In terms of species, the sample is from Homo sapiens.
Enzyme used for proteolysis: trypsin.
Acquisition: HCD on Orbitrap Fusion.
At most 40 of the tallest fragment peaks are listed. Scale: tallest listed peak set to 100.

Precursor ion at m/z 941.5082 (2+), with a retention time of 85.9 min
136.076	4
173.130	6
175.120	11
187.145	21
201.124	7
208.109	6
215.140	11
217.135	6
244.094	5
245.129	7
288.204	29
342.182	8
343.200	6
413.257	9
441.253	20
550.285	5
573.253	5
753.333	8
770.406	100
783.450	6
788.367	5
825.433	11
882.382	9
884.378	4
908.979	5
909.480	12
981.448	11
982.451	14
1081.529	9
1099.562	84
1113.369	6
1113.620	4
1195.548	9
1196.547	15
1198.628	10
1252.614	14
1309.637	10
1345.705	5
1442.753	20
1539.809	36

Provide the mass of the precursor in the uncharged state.
1881.002 Da, found by subtracting 1.00728 from the m/z and multiplying the difference by 2.

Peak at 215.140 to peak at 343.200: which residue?
The interval measures 128.060 and matches glutamine (Q), residue mass 128.059.

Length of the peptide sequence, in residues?
Number of residues: 17.

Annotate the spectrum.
{"175.120": "y1 +R", "288.204": "y2 +L", "1099.562": "y10", "550.285": "y10^2+", "1198.628": "y11 +V", "1345.705": "y12 +F", "1442.753": "y13 +P", "1539.809": "y14 +P", "770.406": "y14^2+", "215.140": "b2 +TI", "343.200": "b3 +Q", "783.450": "b7", "825.433": "y15-H2O^2+", "187.145": "a2", "217.135": "internal-PF-CO", "245.129": "internal-PF", "342.182": "internal-PPF", "441.253": "internal-PPFV"}

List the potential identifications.
TIQPPFVPTLC(+57.02)GPADLR (confidence 0.99)

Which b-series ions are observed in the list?
b2, b3 and b7.

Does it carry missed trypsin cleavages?
No.